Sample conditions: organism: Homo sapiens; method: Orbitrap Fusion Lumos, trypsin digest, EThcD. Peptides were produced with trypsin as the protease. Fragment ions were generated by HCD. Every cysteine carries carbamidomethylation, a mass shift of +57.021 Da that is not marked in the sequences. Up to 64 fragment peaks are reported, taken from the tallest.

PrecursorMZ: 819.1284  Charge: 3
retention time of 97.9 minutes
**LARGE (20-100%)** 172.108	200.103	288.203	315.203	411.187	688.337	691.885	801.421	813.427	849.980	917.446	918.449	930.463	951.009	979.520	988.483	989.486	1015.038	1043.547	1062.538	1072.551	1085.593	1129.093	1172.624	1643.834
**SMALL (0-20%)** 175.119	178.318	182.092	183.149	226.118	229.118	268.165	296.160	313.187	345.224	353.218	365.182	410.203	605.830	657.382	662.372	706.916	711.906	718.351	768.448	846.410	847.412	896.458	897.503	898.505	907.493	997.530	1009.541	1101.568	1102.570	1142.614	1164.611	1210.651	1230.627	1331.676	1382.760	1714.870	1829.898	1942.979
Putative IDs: {"LPAALATHKPDVVVIELGGNDGLR": "90%"}
Chemical formula: C109H183N31O33
Calculated mass: 2454.3595 Da
Mass error: +1.6 ppm
Matched intensity: 19%
Bonds covered: 9 of 23
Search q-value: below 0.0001
Observed mass: 2454.363 Da
Order not fixed by the main ion series: L1-A4, L5-V13, G18-D21
Matched peaks: {"175.12": "y1", "288.20": "y2", "345.22": "y3", "688.34": "y7", "801.42": "y8", "930.46": "y9", "1043.55": "y10", "1142.61": "y11", "353.22": "b4", "657.38": "b13(2+)", "706.92": "b14(2+)", "662.37": "y13-NH3(2+)", "951.01": "y18-H2O(2+)", "183.15": "a2"}
Another precursor seems to contribute: AKPAVTESLPQTGAIAAQEWDIR (3+, m/z 818.10): y5 718.35, y6 846.41, b9 897.50, y7 917.45, y8 988.48, y9 1101.57